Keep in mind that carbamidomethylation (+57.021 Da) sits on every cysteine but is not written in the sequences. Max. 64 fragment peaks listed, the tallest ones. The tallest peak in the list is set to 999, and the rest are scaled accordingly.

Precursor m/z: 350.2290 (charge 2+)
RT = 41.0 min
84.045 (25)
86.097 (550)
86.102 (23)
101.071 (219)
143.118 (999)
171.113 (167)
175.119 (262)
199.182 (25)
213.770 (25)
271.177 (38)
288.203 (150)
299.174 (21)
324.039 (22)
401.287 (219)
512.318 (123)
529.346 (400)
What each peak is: y1+ +R at 175.119, y2+ +L at 288.203, y3+ +L at 401.287, y5+ +GA at 529.346, b2+ +AV at 171.113, b4+ +GA at 299.174, y2-NH3+ at 271.177, y5-NH3+ at 512.318, a2+ at 143.118, L/I immonium at 86.097
Putative IDs:
* AVGALLR (more likely than not)
* AVGAILR (less likely)
The I/L forms fit the peaks equally well.

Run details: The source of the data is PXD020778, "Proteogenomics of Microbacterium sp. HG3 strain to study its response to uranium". The origin of the sample is Microbacterium sp. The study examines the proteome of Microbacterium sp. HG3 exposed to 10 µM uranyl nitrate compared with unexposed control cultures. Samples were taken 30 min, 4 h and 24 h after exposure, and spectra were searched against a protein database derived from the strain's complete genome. Proteins were separated by SDS-PAGE, gel bands were excised and digested with trypsin, and peptides were analysed by nanoLC-MS/MS with a 180-min gradient on a Q Exactive HF. The sample: strain: HG3. Digest: trypsin. Spectra from Q Exactive HF.